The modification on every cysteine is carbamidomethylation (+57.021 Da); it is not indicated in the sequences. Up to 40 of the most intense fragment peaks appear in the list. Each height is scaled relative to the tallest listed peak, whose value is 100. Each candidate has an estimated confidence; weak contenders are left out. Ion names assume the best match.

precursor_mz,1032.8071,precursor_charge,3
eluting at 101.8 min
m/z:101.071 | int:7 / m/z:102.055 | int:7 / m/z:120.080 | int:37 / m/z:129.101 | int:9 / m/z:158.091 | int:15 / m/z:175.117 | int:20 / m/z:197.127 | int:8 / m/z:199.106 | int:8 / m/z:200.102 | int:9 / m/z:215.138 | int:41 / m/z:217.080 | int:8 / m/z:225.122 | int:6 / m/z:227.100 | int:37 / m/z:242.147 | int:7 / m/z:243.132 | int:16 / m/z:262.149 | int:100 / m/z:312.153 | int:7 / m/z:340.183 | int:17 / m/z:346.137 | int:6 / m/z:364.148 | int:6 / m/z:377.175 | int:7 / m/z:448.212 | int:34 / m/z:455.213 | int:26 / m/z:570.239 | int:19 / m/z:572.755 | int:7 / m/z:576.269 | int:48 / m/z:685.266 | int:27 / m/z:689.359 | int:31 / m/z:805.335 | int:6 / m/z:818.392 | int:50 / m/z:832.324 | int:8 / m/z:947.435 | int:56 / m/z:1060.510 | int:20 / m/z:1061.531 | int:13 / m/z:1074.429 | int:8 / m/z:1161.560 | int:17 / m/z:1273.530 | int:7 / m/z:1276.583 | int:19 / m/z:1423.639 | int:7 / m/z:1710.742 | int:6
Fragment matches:
  175.12 y1
  262.15 y2
  377.18 y3
  448.21 y4
  576.27 y5
  689.36 y6
  818.39 y7
  947.44 y8
  1060.51 y9
  1161.56 y10
  1276.58 y11
  243.13 b2
  340.18 b3
  158.09 y1-NH3
  225.12 b2-H2O
  102.06 a1
  215.14 a2
  199.11 internal-PE-CO
  200.10 internal-AQ
  217.08 internal-SE
  227.10 internal-PE
  242.15 internal-QL
  346.14 internal-SEF-H2O
  364.15 internal-SEF
  455.21 internal-PELD
  570.24 internal-PELDD
  685.27 internal-PELDDD
  101.07 imm Q
  120.08 imm F
Suggested sequence: ELPELDDDFAQLASEFDTLEELQADSR
Certainty: 99%
Could also be: nothing close
PTMs: none
Chemical formula: C133H202N32O53
Calculated mass: 3095.4095 Da
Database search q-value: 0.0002
From protein: Trigger factor (tig, Q9F314)
Position in protein: 241-267
Taxon: Streptomyces coelicolor
Observed mass: 3095.399 Da

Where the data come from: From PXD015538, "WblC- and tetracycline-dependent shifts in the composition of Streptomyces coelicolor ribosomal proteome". The sample analysed here came from Streptomyces coelicolor A3(2). Sample details: strain: A3(2); material: 70S ribosome fraction; genotype: wild type; treatment: untreated. Digestion enzyme: trypsin. Spectra from Q Exactive, fragmentation method HCD.